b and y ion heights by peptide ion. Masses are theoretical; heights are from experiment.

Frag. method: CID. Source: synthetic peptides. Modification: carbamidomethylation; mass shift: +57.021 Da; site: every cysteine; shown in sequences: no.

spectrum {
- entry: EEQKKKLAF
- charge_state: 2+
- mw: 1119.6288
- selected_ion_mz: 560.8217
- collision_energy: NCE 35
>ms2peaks
237.123 [13] "y_2"
431.779 [27] "y_7++"
442.764 [13] "b_7++"
478.302 [100] "y_4"
496.300 [27] "y_8++"
606.397 [27] "y_5"
643.341 [7] "b_5"
734.492 [13] "y_6"
771.436 [7] "b_6"
884.520 [7] "b_7"
}

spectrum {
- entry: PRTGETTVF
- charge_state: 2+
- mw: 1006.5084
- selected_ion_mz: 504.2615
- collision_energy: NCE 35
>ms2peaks
166.086 [30] "y_1"
254.161 [7] "b_2"
265.155 [13] "y_2"
321.664 [3] "b_6++"
372.188 [22] "b_7++"
421.722 [100] "b_8++"
467.250 [3] "y_4"
541.273 [12] "b_5"
642.321 [10] "b_6"
743.368 [45] "b_7"
754.362 [3] "y_7"
842.437 [90] "b_8"
}

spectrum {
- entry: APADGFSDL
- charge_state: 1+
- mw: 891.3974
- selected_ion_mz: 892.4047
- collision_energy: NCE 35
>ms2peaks
334.161 [3] "y_3"
355.161 [19] "b_4"
412.183 [9] "b_5"
481.229 [11] "y_4"
538.251 [3] "y_5"
559.251 [39] "b_6"
646.283 [15] "b_7"
653.278 [22] "y_6"
724.315 [11] "y_7"
761.310 [100] "b_8"
821.368 [25] "y_8"
}

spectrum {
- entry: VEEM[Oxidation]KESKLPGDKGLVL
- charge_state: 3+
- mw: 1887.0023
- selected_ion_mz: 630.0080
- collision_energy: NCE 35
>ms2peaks
229.118 [3] "b_2"
231.170 [4] "y_2"
358.161 [4] "b_3"
399.740 [32] "y_8++"
401.276 [2] "y_4"
456.282 [11] "y_9++"
489.234 [8] "b_8++"
505.196 [12] "b_4"
520.329 [6] "y_10++"
529.371 [13] "y_5"
545.776 [36] "b_9++"
563.845 [24] "y_11++"
594.302 [6] "b_10++"
622.813 [1] "b_11++"
644.398 [2] "y_6"
680.327 [3] "b_12++"
692.414 [3] "y_13++"
701.419 [7] "y_7"
744.374 [10] "b_13++"
762.334 [10] "b_6"
765.932 [9] "y_14++"
772.885 [2] "b_14++"
798.472 [100] "y_8"
829.427 [22] "b_15++"
830.453 [22] "y_15++"
849.366 [2] "b_7"
878.961 [34] "b_16++"
894.974 [1] "y_16++"
911.556 [8] "y_9"
977.461 [7] "b_8"
1090.545 [7] "b_9"
}

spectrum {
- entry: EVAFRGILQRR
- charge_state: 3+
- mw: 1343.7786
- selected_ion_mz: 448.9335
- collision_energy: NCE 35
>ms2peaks
175.119 [25] "y_1"
286.685 [8] "y_4++"
371.738 [25] "y_6++"
523.323 [17] "y_8++"
558.841 [100] "y_9++"
572.363 [8] "y_4"
585.841 [42] "b_10++"
608.375 [17] "y_10++"
}

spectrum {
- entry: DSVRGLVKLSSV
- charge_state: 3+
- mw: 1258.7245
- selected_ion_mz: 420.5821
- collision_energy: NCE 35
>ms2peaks
203.066 [15] "b_2"
205.118 [6] "y_2"
229.622 [4] "b_4++"
258.132 [1] "b_5++"
292.150 [13] "y_3"
302.135 [2] "b_3"
314.674 [39] "b_6++"
316.703 [15] "y_6++"
364.208 [26] "b_7++"
373.245 [3] "y_7++"
405.234 [26] "y_4"
428.256 [2] "b_8++"
458.236 [4] "b_4"
479.806 [26] "y_9++"
484.798 [3] "b_9++"
515.257 [19] "b_5"
528.314 [21] "b_10++"
529.340 [100] "y_10++"
533.329 [35] "y_5"
571.830 [82] "b_11++"
572.856 [72] "y_11++"
628.341 [16] "b_6"
632.398 [40] "y_6"
727.410 [26] "b_7"
802.503 [1] "y_8"
}